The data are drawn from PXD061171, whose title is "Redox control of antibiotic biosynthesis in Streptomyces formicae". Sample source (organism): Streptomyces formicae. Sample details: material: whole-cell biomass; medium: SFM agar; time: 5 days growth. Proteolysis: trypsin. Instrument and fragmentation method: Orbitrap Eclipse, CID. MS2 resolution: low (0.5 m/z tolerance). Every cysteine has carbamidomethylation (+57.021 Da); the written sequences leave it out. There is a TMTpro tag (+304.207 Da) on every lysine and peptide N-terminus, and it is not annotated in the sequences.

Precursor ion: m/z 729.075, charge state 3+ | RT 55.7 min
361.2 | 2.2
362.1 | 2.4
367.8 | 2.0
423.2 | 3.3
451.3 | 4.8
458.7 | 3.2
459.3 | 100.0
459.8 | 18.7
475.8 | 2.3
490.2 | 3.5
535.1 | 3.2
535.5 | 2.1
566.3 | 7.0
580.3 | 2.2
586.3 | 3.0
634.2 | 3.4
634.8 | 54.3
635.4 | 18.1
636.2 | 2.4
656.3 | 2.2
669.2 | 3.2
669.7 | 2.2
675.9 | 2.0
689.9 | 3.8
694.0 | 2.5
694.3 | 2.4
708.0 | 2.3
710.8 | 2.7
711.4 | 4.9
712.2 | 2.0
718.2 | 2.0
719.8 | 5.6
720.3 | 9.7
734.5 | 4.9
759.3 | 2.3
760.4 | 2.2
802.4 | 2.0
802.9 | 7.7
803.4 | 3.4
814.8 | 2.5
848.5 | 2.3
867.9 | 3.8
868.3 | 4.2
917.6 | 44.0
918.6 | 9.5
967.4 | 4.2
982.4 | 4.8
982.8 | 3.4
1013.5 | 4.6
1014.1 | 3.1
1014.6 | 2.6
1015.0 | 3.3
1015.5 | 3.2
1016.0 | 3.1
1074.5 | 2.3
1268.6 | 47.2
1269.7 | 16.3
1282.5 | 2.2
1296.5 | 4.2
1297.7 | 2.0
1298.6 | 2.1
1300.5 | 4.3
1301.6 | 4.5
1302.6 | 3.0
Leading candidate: VRELDPPPENPADK - 99%
Chemical formula: C84[13C]14H159N21[15N]4O30; Theoretical neutral mass: 2184.2036 Da; Explained intensity: 60%; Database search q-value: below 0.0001; Protein: Peptidase M14 domain-containing protein (KY5_2482, A0A291Q6T9); Residues whose order the peaks leave open: V1-D5, P8-E9, P11-A12
Labelled peaks:
361.2 | 2.2 <unassigned>
362.1 | 2.4 <unassigned>
367.8 | 2.0 <unassigned>
423.2 | 3.3 <unassigned>
451.3 | 4.8 <y1>
458.7 | 3.2 <unassigned>
459.3 | 100.0 <b5^2>
459.8 | 18.7 <unassigned>
475.8 | 2.3 <unassigned>
490.2 | 3.5 <unassigned>
535.1 | 3.2 <unassigned>
535.5 | 2.1 <unassigned>
566.3 | 7.0 <y2>
580.3 | 2.2 <unassigned>
586.3 | 3.0 <y8^2>
634.2 | 3.4 <unassigned>
634.8 | 54.3 <y9^2>
635.4 | 18.1 <unassigned>
636.2 | 2.4 <unassigned>
656.3 | 2.2 <unassigned>
669.2 | 3.2 <unassigned>
669.7 | 2.2 <unassigned>
675.9 | 2.0 <unassigned>
689.9 | 3.8 <unassigned>
694.0 | 2.5 <unassigned>
694.3 | 2.4 <unassigned>
708.0 | 2.3 <unassigned>
710.8 | 2.7 <unassigned>
711.4 | 4.9 <unassigned>
712.2 | 2.0 <unassigned>
718.2 | 2.0 <unassigned>
719.8 | 5.6 <unassigned>
720.3 | 9.7 <unassigned>
734.5 | 4.9 <y4>
759.3 | 2.3 <unassigned>
760.4 | 2.2 <unassigned>
802.4 | 2.0 <unassigned>
802.9 | 7.7 <unassigned>
803.4 | 3.4 <unassigned>
814.8 | 2.5 <unassigned>
848.5 | 2.3 <y5>
867.9 | 3.8 <unassigned>
868.3 | 4.2 <unassigned>
917.6 | 44.0 <b5>
918.6 | 9.5 <b5+i>
967.4 | 4.2 <unassigned>
982.4 | 4.8 <unassigned>
982.8 | 3.4 <unassigned>
1013.5 | 4.6 <unassigned>
1014.1 | 3.1 <unassigned>
1014.6 | 2.6 <unassigned>
1015.0 | 3.3 <unassigned>
1015.5 | 3.2 <unassigned>
1016.0 | 3.1 <unassigned>
1074.5 | 2.3 <y7>
1268.6 | 47.2 <y9>
1269.7 | 16.3 <y9+i>
1282.5 | 2.2 <unassigned>
1296.5 | 4.2 <unassigned>
1297.7 | 2.0 <unassigned>
1298.6 | 2.1 <unassigned>
1300.5 | 4.3 <unassigned>
1301.6 | 4.5 <unassigned>
1302.6 | 3.0 <unassigned>